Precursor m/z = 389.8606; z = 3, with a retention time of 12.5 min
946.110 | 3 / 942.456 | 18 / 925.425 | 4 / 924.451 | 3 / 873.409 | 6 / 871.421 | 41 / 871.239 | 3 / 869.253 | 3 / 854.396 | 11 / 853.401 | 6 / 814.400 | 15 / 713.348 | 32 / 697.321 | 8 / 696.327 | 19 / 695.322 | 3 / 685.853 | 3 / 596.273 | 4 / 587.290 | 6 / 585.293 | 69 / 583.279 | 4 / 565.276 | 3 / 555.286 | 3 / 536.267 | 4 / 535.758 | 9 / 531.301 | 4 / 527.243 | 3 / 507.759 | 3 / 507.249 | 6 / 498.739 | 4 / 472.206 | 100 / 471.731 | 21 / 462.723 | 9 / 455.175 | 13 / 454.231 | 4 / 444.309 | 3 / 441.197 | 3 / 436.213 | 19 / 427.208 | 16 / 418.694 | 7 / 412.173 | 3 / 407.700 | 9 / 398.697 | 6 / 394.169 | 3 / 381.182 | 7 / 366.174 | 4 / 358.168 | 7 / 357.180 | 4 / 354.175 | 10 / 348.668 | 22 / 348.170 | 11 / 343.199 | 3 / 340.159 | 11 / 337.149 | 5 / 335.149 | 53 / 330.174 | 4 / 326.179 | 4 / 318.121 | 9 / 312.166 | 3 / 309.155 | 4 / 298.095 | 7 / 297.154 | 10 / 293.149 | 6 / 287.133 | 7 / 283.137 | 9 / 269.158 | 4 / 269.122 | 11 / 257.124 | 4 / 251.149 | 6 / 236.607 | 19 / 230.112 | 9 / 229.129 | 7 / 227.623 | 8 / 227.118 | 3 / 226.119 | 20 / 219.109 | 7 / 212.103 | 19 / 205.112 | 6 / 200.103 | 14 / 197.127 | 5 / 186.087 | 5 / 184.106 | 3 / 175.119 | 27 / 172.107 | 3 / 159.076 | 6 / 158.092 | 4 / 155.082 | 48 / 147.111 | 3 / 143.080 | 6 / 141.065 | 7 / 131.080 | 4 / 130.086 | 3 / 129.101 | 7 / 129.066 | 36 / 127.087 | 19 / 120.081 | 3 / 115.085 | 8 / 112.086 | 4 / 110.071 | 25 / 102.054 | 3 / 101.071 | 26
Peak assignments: 175.119: y1 +R, 335.149: y2 +C(+57.02), 472.206: y3 +H, 236.607: y3^2, 585.293: y4 +L, 293.149: y4^2, 713.348: y5 +Q, 357.180: y5^2, 814.400: y6 +T, 407.700: y6^2, 871.421: y7 +G, 436.213: y7^2, 942.456: y8 +A, 471.731: y8^2, 507.249: y9^2 +A, 535.758: y10^2 +G, 155.082: b2 +PG, 226.119: b3 +A, 297.154: b4 +A, 354.175: b5 +G, 583.279: b7 +TQ, 158.092: y1-NH3, 318.121: y2-NH3, 455.175: y3-NH3, 696.327: y5-NH3, 348.668: y5-NH3^2, 398.697: y6-H2O^2, 853.401: y7-H2O, 854.396: y7-NH3, 427.208: y7-H2O^2, 924.451: y8-H2O, 925.425: y8-NH3, 462.723: y8-H2O^2, 498.739: y9-NH3^2, 527.243: y10-NH3^2, 565.276: b7-H2O, 127.087: a2, 326.179: a5, 555.286: a7, 115.085: int AA-CO, 129.066: int GA, 131.080: int GT-CO, 141.065: int GT-H2O, 143.080: int AA, 159.076: int GT, 200.103: int GAA, 212.103: int TQ-H2O, 230.112: int TQ, 251.149: int LH, 257.124: int GAAG, 269.122: int GTQ-H2O, 287.133: int GTQ, 298.095: int HC(+57.02), 343.199: int TQL, 101.071: imm(Q), 110.071: imm(H), 112.086: imm(R-NH3)
Candidates:
#1 PGAAGTQLHC(+57.02)R [99%]
Molecular formula: C47H78N18O15S
Precursor error: -1.3 ppm
Matched intensity: 81%
Measured neutral mass: 1166.560 Da

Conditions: Sample details: run type: standard. Acquired with HCD fragmentation. Material: synthetic peptides.